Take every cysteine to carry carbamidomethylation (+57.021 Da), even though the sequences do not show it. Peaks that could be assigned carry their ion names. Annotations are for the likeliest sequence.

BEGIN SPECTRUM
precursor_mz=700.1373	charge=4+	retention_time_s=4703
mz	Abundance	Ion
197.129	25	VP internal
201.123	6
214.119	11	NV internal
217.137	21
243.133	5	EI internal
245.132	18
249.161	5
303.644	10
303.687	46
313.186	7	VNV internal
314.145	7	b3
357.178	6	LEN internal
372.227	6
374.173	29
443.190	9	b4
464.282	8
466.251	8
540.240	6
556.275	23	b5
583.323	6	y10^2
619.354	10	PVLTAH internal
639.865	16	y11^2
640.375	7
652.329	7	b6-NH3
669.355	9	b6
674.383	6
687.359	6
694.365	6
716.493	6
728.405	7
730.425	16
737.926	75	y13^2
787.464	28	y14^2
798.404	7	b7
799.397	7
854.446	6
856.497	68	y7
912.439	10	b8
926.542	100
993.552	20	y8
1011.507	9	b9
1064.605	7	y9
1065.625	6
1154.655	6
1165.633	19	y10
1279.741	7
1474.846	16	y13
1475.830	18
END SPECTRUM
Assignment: NAQEILENVNVVPVLTAHPTQVQRK
P(correct): 99%
PTMs: none; Monoisotopic mass: 2796.5246 Da; Mass error: -1.6 ppm; Explained intensity: 52%; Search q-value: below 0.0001; Source protein: Phosphoenolpyruvate carboxylase (ppc, Q8DV10); Protein's organism: Streptococcus mutans; Observed mass: 2796.520 Da

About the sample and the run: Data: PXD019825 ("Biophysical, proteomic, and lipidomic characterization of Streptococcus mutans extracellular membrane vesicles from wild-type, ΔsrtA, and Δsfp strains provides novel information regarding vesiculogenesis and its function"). The sample was obtained from Streptococcus mutans serotype C. Recorded for this sample: material: cytoplasmic membrane; medium: Terleckyj defined medium; genotype: wild type. Proteins were cut into peptides with trypsin. MS instrument: Q Exactive HF.